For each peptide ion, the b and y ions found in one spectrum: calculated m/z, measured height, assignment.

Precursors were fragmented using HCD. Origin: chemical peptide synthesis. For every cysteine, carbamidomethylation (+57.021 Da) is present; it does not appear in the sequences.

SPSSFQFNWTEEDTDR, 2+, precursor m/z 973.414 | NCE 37
#1 175.119: 0.978 [y1]
#2 185.092: 0.734 [b2]
#3 272.124: 0.348 [b3]
#4 290.146: 0.110 [y2]
#5 359.156: 0.170 [b4]
#6 391.194: 1.000 [y3]
#7 506.221: 0.378 [y4]
#8 506.225: 0.378 [b5]
#9 634.283: 0.086 [b6]
#10 635.263: 0.336 [y5]
#11 764.306: 0.247 [y6]
#12 781.352: 0.037 [b7]
#13 865.353: 0.562 [y7]
#14 895.394: 0.012 [b8]
#15 1051.433: 0.455 [y8]
#16 1165.476: 0.486 [y9]
#17 1312.544: 0.552 [y10]
#18 1440.603: 0.208 [y11]
#19 1440.607: 0.208 [b12]
#20 1587.671: 0.152 [y12]
#21 1674.703: 0.078 [y13]
#22 1761.735: 0.068 [y14]

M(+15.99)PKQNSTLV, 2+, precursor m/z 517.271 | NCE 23
#1 118.086: 0.158 [y1]
#2 231.170: 0.530 [y2]
#3 245.095: 0.021 [b2]
#4 332.218: 0.034 [y3]
#5 351.666: 0.042 [b6^2]
#6 373.190: 0.016 [b3]
#7 402.189: 0.478 [b7^2]
#8 419.250: 0.012 [y4]
#9 458.731: 0.680 [b8^2]
#10 501.249: 0.023 [b4]
#11 615.292: 0.056 [b5]
#12 702.324: 0.126 [b6]
#13 789.446: 0.040 [y7]
#14 803.372: 1.000 [b7]
#15 886.499: 0.027 [y8]
#16 916.456: 0.287 [b8]

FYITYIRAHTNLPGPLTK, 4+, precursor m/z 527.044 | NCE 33
#1 147.113: 0.203 [y1]
#2 248.160: 0.143 [y2]
#3 306.689: 0.191 [y6^2]
#4 311.139: 0.300 [b2]
#5 458.297: 0.134 [y4]
#6 460.907: 0.069 [b11^3]
#7 515.319: 0.177 [y5]
#8 527.635: 0.139 [y14^3]
#9 561.318: 0.119 [y15^3]
#10 583.311: 0.065 [b9^2]
#11 599.012: 0.204 [y16^3]
#12 612.372: 1.000 [y6]
#13 653.367: 0.166 [y17^3]
#14 690.857: 0.154 [b11^2]
#15 709.417: 0.140 [y13^2]
#16 725.456: 0.054 [y7]
#17 747.399: 0.067 [b12^2]
#18 790.949: 0.291 [y14^2]
#19 824.436: 0.067 [b14^2]
#20 841.473: 0.620 [y15^2]

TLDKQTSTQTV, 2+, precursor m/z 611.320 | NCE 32
#1 118.086: 0.217 [y1]
#2 215.139: 0.552 [b2]
#3 219.134: 1.000 [y2]
#4 330.166: 0.216 [b3]
#5 344.187: 0.033 [b6^2]
#6 347.193: 0.079 [y3]
#7 387.703: 0.028 [b7^2]
#8 438.227: 0.031 [b8^2]
#9 446.740: 0.110 [y8^2]
#10 448.240: 0.021 [y4]
#11 458.261: 0.087 [b4]
#12 502.256: 0.038 [b9^2]
#13 504.254: 0.012 [y9^2]
#14 535.272: 0.047 [y5]
#15 552.780: 0.117 [b10^2]
#16 586.320: 0.290 [b5]
#17 687.367: 0.298 [b6]
#18 764.378: 0.020 [y7]
#19 774.399: 0.223 [b7]
#20 875.447: 0.228 [b8]
#21 892.473: 0.124 [y8]
#22 1003.505: 0.194 [b9]
#23 1007.500: 0.283 [y9]
#24 1104.553: 0.018 [b10]

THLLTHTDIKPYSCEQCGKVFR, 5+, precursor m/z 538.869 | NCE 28
#1 175.119: 0.062 [y1]
#2 239.114: 1.000 [b2]
#3 303.690: 0.021 [y5^2]
#4 322.187: 0.080 [y2]
#5 352.198: 0.431 [b3]
#6 383.705: 0.048 [y6^2]
#7 387.552: 0.029 [b10^3]
#8 402.722: 0.106 [b7^2]
#9 419.903: 0.040 [b11^3]
#10 421.256: 0.258 [y3]
#11 447.734: 0.075 [y7^2]
#12 460.235: 0.232 [b8^2]
#13 474.258: 0.124 [b12^3]
#14 503.268: 0.070 [b13^3]
#15 510.899: 0.516 [y12^3]
#16 512.256: 0.123 [y8^2]
#17 516.777: 0.086 [b9^2]
#18 549.351: 0.061 [y4]
#19 553.597: 0.107 [y13^3]
#20 566.330: 0.164 [b5]
#21 580.825: 0.071 [b10^2]
#22 591.292: 0.271 [y14^3]
#23 592.271: 0.200 [y9^2]
#24 599.626: 0.102 [b15^3]
#25 606.372: 0.143 [y5]
#26 629.634: 0.228 [y15^3]
#27 635.787: 0.580 [y10^2]
#28 642.312: 0.085 [b16^3]
#29 663.317: 0.669 [y16^3]
#30 709.003: 0.094 [y17^3]
#31 717.319: 0.210 [y11^2]
#32 742.686: 0.143 [y18^3]
#33 765.845: 0.715 [y12^2]
#34 829.893: 0.043 [y13^2]
#35 894.461: 0.044 [y7]
#36 919.463: 0.025 [b8]
#37 1032.547: 0.030 [b9]

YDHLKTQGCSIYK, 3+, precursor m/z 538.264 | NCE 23
#1 147.113: 0.517 [y1]
#2 279.098: 0.372 [b2]
#3 310.176: 0.212 [y2]
#4 379.695: 0.080 [b6^2]
#5 416.156: 0.323 [b3]
#6 478.729: 0.151 [y8^2]
#7 529.241: 0.488 [b4]
#8 542.776: 0.369 [y9^2]
#9 599.318: 0.622 [y10^2]
#10 652.309: 0.260 [b11^2]
#11 667.848: 1.000 [y11^2]
#12 725.361: 0.409 [y12^2]
#13 727.344: 0.352 [y6]
#14 733.840: 0.237 [b12^2]

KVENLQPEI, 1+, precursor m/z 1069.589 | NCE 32
#1 228.171: 0.047 [b2]
#2 261.145: 0.025 [y2]
#3 358.197: 0.336 [y3]
#4 471.256: 0.109 [b4]
#5 486.256: 0.063 [y4]
#6 584.340: 0.404 [b5]
#7 599.340: 0.030 [y5]
#8 712.399: 1.000 [b6]
#9 809.452: 0.030 [b7]
#10 938.494: 0.097 [b8]